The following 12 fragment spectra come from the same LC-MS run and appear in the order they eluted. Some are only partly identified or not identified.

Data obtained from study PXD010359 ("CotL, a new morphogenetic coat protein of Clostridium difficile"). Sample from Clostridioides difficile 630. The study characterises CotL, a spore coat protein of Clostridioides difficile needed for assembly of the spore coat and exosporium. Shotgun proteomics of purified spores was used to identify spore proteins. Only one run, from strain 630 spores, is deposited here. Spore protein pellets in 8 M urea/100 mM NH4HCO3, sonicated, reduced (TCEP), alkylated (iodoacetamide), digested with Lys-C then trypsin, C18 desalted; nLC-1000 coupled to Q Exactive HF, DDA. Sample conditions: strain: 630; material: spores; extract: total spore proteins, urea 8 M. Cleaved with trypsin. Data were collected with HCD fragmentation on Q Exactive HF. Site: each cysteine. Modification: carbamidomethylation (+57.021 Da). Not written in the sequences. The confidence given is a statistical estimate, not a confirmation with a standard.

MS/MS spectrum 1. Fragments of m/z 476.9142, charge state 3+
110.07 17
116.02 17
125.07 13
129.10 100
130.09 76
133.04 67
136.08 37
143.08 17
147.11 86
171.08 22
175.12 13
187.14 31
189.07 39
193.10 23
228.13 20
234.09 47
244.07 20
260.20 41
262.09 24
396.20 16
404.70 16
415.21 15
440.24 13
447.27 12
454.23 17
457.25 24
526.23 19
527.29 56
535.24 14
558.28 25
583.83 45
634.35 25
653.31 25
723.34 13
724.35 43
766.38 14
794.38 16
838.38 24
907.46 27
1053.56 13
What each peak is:
* 110.07 = Imm-H
* 129.10 = y1-18
* 130.09 = y1-17
* 133.04 = a1
* 147.11 = y1
* 234.09 = a2
* 244.07 = b2-18
* 260.20 = y2
* 262.09 = b2
* 447.27 = y8^2+
* 526.23 = b9-18^2+
* 527.29 = y9^2+
* 535.24 = b9^2+
* 583.83 = y10^2+
* 634.35 = y11^2+
* 1053.56 = y9
Top candidate: CTICGRPHSVLK picked at isotope +1, probability 99%
Monoisotopic mass: 1426.7173 Da
Intensity explained: 56%
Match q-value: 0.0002
Protein: Small ribosomal subunit protein uS14 (rpsZ, Q18CH1)
Neutral mass: 1427.721 Da (M+1 peak)

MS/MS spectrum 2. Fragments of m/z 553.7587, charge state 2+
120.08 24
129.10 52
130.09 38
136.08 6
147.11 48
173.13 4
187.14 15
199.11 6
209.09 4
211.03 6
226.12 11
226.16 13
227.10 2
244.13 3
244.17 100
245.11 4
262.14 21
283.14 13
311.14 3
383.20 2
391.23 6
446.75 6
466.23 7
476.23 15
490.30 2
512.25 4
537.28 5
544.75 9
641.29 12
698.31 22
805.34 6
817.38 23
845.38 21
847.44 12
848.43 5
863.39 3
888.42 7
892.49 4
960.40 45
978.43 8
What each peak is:
* 120.08 = Imm-F
* 129.10 = y1-18
* 130.09 = y1-17
* 147.11 = y1
* 199.11 = a2
* 209.09 = b2-18
* 227.10 = b2
* 244.13 = y2-18
* 245.11 = y2-17
* 262.14 = y2
* 383.20 = b3
* 466.23 = y4
* 476.23 = y8^2+
* 512.25 = b4
* 544.75 = precursor-18^2+
* 641.29 = b5
* 698.31 = b6
* 817.38 = a7
* 845.38 = b7
* 863.39 = y7-17
* 960.40 = b8
Top candidate: [Delta:H(2)C(2)]-EAREEGFDK, probability 80%
Neutral mass: 1105.503 Da

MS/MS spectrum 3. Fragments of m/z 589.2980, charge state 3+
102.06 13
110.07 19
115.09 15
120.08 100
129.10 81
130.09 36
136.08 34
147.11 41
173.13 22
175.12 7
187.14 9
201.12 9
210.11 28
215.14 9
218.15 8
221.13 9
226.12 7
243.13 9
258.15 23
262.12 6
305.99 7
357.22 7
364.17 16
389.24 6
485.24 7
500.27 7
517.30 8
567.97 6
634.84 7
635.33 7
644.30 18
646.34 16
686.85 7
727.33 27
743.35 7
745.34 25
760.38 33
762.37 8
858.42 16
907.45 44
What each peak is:
* 102.06 = Imm-E
* 120.08 = Imm-F
* 129.10 = y1-18
* 130.09 = y1-17
* 147.11 = y1
* 187.14 = int. TI-28
* 215.14 = int. TI
* 243.13 = int. LE
* 258.15 = b2
* 262.12 = int. FN
* 364.17 = b6-18^2+
* 389.24 = y3
* 485.24 = int. NEQL
* 500.27 = y4-17
* 517.30 = y4
* 646.34 = y5
* 727.33 = b6-18
* 743.35 = y6-17
* 745.34 = b6
* 760.38 = y6
* 858.42 = b7
* 907.45 = y7
Top candidate: KEEQETIFNEQLEK picked at isotope +1, probability 90%
Monoisotopic mass: 1763.8578 Da
Intensity explained: 71%
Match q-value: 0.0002
Protein: Oxidoreductase (CD630_31910, Q181V5)
Neutral mass: 1764.872 Da (M+1 peak)

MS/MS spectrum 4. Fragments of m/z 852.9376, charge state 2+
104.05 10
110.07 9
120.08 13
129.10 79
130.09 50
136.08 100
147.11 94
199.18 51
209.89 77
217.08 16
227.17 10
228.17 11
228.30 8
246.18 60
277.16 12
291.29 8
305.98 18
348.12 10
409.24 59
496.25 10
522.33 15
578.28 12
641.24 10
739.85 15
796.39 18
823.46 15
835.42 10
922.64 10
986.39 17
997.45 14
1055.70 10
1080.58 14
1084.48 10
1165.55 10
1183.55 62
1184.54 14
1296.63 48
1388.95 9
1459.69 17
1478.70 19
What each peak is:
* 129.10 = y1-18
* 130.09 = y1-17
* 136.08 = Imm-Y
* 147.11 = y1
* 199.18 = a2
* 227.17 = b2
* 228.17 = y2-18
* 246.18 = y2
* 277.16 = int. IY
* 409.24 = y3
* 496.25 = b5
* 522.33 = y4
* 739.85 = y13^2+
* 796.39 = y14^2+
* 823.46 = y7
* 997.45 = b9
* 1080.58 = y9
* 1084.48 = b10
* 1165.55 = b11-18
* 1183.55 = b11
* 1296.63 = b12
* 1459.69 = b13
* 1478.70 = y13
Top candidate: LID[Dehydrated]GDEEKDSVIYVK, probability 45%; LIDGD[Dehydrated]EEKDSVIYVK, probability 35%
Localization is not certain.
Protein: Aminotransferase (CD630_30320, Q184M0)
Neutral mass: 1703.861 Da

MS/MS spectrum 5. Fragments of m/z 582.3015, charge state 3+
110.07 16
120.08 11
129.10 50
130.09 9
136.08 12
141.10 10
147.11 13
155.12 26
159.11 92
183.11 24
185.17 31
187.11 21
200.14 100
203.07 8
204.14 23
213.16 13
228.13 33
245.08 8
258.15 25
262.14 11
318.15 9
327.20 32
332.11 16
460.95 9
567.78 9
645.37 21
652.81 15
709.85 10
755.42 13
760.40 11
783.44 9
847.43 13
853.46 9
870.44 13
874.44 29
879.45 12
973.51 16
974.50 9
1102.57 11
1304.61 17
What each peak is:
* 129.10 = y1-18
* 130.09 = y1-17
* 147.11 = y1
* 185.17 = int. LV-28
* 187.11 = y2-17
* 200.14 = a2
* 203.07 = int. SD
* 204.14 = y2
* 213.16 = int. LV
* 228.13 = b2
* 245.08 = int. DE
* 327.20 = b3
* 332.11 = int. SDE
* 645.37 = y6
* 652.81 = y12^2+
* 760.40 = y7
* 874.44 = y8
* 973.51 = y9
* 1304.61 = y12
Top candidate: NLVLSDEVNDAVRDGK picked at isotope +1, probability 99%
Monoisotopic mass: 1742.8799 Da
Intensity explained: 57%
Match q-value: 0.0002
Protein: endopeptidase La (CD630_05640, Q189A7)
Neutral mass: 1743.883 Da (M+1 peak)

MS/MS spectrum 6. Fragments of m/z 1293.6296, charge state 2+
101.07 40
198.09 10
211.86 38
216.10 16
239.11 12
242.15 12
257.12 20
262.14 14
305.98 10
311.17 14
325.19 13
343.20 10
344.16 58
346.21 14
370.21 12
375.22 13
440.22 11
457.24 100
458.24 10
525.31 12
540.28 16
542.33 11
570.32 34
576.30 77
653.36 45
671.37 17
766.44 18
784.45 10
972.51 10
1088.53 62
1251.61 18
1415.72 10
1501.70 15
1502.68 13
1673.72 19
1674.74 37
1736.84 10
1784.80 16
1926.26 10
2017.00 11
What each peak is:
* 101.07 = Imm-Q
* 198.09 = int. SQ-18
* 216.10 = int. SQ
* 242.15 = int. QI
* 257.12 = int. QQ
* 262.14 = y2
* 311.17 = b3-18
* 325.19 = int. QIT-18
* 343.20 = int. QIT
* 344.16 = int. SQQ
* 375.22 = y3
* 440.22 = b4-17
* 457.24 = b4
* 542.33 = a5
* 570.32 = b5
* 576.30 = y5
* 653.36 = b6-18
* 671.37 = b6
* 766.44 = b7-18
* 784.45 = b7
* 1088.53 = y11
* 1251.61 = y12
* 1501.70 = y14
* 1673.72 = y16
* 1674.74 = y16 13C
* 1784.80 = y17-17
Top candidate: ISQQITLQGDSYYGGGNQVSNLDK picked at isotope +1, probability 90%
Monoisotopic mass: 2584.2405 Da
Intensity explained: 79%
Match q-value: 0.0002
Protein: Rhamnogalacturonase A/B/Epimerase-like pectate lyase domain-containing protein (CD630_30240, Q184L3)
Neutral mass: 2585.245 Da (M+1 peak)

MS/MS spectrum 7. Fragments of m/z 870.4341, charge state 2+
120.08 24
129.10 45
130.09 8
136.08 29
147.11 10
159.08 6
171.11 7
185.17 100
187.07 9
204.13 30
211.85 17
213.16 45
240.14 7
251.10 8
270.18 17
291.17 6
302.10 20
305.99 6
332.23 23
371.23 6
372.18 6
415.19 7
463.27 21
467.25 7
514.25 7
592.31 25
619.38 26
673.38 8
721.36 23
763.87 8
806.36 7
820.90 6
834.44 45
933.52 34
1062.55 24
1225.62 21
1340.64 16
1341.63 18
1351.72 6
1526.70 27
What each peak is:
* 129.10 = y1-18
* 130.09 = y1-17
* 136.08 = Imm-Y
* 147.11 = y1
* 159.08 = int. GE-28
* 171.11 = int. LG
* 185.17 = a2
* 187.07 = int. GE
* 204.13 = y2
* 213.16 = b2
* 270.18 = b3
* 302.10 = int. GED
* 332.23 = y3
* 372.18 = int. LEE
* 415.19 = int. LGED
* 463.27 = y4
* 467.25 = y8^2+
* 514.25 = b5
* 592.31 = y5
* 721.36 = y6
* 763.87 = y13^2+
* 806.36 = b7
* 834.44 = y7
* 933.52 = y8
* 1062.55 = y9
* 1225.62 = y10
* 1340.64 = y11
* 1341.63 = y11 13C
* 1526.70 = y13
Top candidate: VLGEDYEVLEEMKGK picked at isotope +1, probability 99%
Monoisotopic mass: 1737.8495 Da
Intensity explained: 84%
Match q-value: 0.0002
Protein: Isoleucine--tRNA ligase (ileS, Q182V2)
Neutral mass: 1738.854 Da (M+1 peak)

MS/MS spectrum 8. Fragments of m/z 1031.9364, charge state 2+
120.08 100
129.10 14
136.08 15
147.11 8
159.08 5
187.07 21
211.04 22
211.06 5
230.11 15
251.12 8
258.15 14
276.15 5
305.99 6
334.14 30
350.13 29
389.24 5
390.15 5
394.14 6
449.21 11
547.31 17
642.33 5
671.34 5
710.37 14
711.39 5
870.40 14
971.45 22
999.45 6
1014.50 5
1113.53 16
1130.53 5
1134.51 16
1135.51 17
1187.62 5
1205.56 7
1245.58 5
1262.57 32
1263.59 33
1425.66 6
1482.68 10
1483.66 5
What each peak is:
* 120.08 = Imm-F
* 129.10 = y1-18
* 136.08 = Imm-Y
* 147.11 = y1
* 159.08 = a2
* 187.07 = b2
* 258.15 = y2-18
* 276.15 = y2
* 334.14 = b3
* 389.24 = y3
* 394.14 = int. FMD
* 547.31 = y5
* 710.37 = y6
* 870.40 = y7
* 971.45 = y8
* 1134.51 = y9
* 1135.51 = y9 13C
* 1205.56 = y10
* 1262.57 = y11
* 1425.66 = y12
* 1482.68 = y13
Top candidate: GEFMDGYGAYTCYGTIEK picked at isotope +1, probability 99%
Monoisotopic mass: 2060.8496 Da
Intensity explained: 66%
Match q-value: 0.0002
Protein: NAD(P)-binding protein (CD630_24130, Q182A2)
Neutral mass: 2061.858 Da (M+1 peak)

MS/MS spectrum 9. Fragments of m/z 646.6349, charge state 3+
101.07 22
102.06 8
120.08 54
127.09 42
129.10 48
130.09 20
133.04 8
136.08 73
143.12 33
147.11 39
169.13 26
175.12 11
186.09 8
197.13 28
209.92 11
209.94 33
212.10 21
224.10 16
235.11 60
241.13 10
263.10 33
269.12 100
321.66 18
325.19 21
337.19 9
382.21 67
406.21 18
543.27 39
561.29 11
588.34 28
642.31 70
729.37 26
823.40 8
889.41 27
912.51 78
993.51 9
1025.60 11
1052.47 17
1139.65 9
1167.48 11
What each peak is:
* 101.07 = Imm-Q
* 102.06 = Imm-E
* 120.08 = Imm-F
* 129.10 = y1-18
* 130.09 = y1-17
* 133.04 = Imm-C(cam)
* 136.08 = Imm-Y
* 147.11 = y1
* 169.13 = a2
* 197.13 = b2
* 325.19 = b3
* 382.21 = b4
* 406.21 = y3
* 543.27 = y4
* 729.37 = y6
* 889.41 = y7
* 1052.47 = y8
* 1167.48 = y9
Top candidate: [Delta:H(2)C(2)]-IGQGIEFDYCSVHCVK, probability 90%
Monoisotopic mass: 1936.8812 Da
Intensity explained: 47%
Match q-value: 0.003
Neutral mass: 1936.883 Da

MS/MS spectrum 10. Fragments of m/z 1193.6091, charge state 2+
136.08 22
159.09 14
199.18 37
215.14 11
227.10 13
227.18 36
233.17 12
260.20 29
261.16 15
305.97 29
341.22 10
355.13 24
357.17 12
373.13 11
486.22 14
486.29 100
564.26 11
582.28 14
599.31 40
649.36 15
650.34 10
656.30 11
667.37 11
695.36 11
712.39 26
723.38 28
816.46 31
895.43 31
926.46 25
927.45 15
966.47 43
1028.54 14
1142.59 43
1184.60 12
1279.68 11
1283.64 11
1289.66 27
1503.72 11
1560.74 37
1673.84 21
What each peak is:
* 136.08 = Imm-Y
* 199.18 = a2
* 227.10 = int. PE
* 227.18 = b2
* 260.20 = y2
* 341.22 = int. NIL
* 355.13 = int. EEN-18
* 373.13 = int. EEN
* 486.22 = int. LEEN
* 486.29 = y4
* 582.28 = b5-17
* 599.31 = b5
* 649.36 = y5
* 695.36 = b6-17
* 712.39 = b6
* 927.45 = y7
Top candidate: LLEENILGGYNLEYN[Deamidated]YPELK picked at isotope +1, probability 45%; LLEENILGGYN[Deamidated]LEYNYPELK picked at isotope +1, probability 40%
Protein: Multifunctional fusion protein (gcvTPA, Q186L1)
Neutral mass: 2385.204 Da (M+1 peak)

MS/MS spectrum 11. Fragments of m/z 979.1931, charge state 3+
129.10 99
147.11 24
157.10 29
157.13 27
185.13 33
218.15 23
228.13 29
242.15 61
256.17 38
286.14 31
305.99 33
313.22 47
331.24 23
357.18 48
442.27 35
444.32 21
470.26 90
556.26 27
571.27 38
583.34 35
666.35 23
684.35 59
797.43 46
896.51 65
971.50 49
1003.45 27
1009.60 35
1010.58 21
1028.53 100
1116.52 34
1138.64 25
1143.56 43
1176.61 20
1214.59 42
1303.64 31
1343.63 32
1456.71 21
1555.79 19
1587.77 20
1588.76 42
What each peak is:
* 129.10 = y1-18
* 147.11 = y1
* 157.10 = int. GV
* 157.13 = a2
* 185.13 = b2
* 218.15 = y2
* 228.13 = int. AGV
* 242.15 = b3
* 286.14 = int. GVE
* 313.22 = y3-18
* 331.24 = y3
* 357.18 = int. AGVE
* 442.27 = a5
* 444.32 = y4
* 470.26 = b5
* 571.27 = int. PEDTK
* 583.34 = b6
* 684.35 = int. PEDTKI
* 896.51 = b17^2+
* 971.50 = y9
* 1028.53 = y10
* 1143.56 = y11
* 1176.61 = y22^2+
* 1214.59 = y12
* 1343.63 = y13
* 1456.71 = y14
* 1555.79 = y15
Top candidate: IAGVEIPEDTKIIVIEADGPGEEDIIAK picked at isotope +1, probability 99%
Monoisotopic mass: 2933.5485 Da
Intensity explained: 74%
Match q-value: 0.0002
Protein: Succinate-semialdehyde dehydrogenase (NAD(P)+) (sucD, Q185L7)
Neutral mass: 2934.557 Da (M+1 peak)

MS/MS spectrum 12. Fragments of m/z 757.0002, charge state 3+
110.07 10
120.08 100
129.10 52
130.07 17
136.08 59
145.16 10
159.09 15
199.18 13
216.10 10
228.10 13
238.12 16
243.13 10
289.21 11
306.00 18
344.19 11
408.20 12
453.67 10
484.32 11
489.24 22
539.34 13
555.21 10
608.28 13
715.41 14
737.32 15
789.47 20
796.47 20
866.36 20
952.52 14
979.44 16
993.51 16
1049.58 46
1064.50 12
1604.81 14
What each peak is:
* 120.08 = Imm-F
* 129.10 = y1-18
* 136.08 = Imm-Y
* 344.19 = y3-64
* 408.20 = y3
* 608.28 = y5
* 737.32 = y6
* 866.36 = y7
* 979.44 = y8
Top candidate: GNYCYLEEFIIEEAENM[Oxidation]K picked at isotope +1, probability 90%
Monoisotopic mass: 2266.9762 Da
Intensity explained: 45%
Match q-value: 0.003
Protein: Glycogen biosynthesis protein (glgD, Q18A80)
Neutral mass: 2267.979 Da (M+1 peak)